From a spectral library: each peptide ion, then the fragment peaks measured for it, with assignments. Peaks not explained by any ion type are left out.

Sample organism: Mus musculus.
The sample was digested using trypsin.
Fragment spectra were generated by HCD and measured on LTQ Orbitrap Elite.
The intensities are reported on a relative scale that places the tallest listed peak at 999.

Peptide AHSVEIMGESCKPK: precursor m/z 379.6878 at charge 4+
| 129.103 | 999 | = y_1-18
| 130.087 | 125 | = y_1-17
| 147.113 | 178 | = y_1
| 209.104 | 313 | = b_2
| 244.167 | 192 | = y_2
| 278.126 | 136 | = b_3-18
| 296.136 | 176 | = b_3
| 374.688 | 135 | = y_7^2+
| 377.195 | 158 | = b_4-18
| 395.205 | 139 | = b_4
| 440.208 | 130 | = y_8^2+
| 524.248 | 385 | = b_5
| 562.303 | 344 | = y_5
| 748.367 | 407 | = y_7
Posterior probability: 0.99

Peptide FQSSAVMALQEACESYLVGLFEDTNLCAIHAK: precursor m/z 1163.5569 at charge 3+
| 120.081 | 630 | = imm(F)
| 136.076 | 249 | = imm(Y)
| 209.104 | 85 | = int HA
| 218.150 | 99 | = y_2
| 228.098 | 129 | = int SSA-18
| 246.109 | 94 | = int SSA
| 259.108 | 192 | = b_2-17
| 276.135 | 710 | = b_2
| 345.176 | 154 | = int SSAV
| 355.210 | 490 | = y_3
| 363.167 | 195 | = b_3
| 468.294 | 125 | = y_4
| 503.227 | 123 | = b_5-18
| 521.236 | 135 | = b_5
| 539.331 | 147 | = y_5
| 602.295 | 113 | = b_6-18
| 620.305 | 203 | = b_6
| 642.339 | 238 | = y_6
| 751.345 | 103 | = b_7
| 755.424 | 104 | = y_7
| 766.375 | 94 | = y_14^2+
| 822.383 | 140 | = b_8
| 869.464 | 122 | = y_8
| 935.464 | 118 | = b_9
| 970.513 | 262 | = y_9
| 1085.542 | 263 | = y_10
| 1214.583 | 387 | = y_11
| 1361.653 | 603 | = y_12
| 1474.735 | 170 | = y_13
| 1531.756 | 999 | = y_14
| 1630.824 | 328 | = y_15
| 1743.907 | 140 | = y_16
Posterior probability: 0.99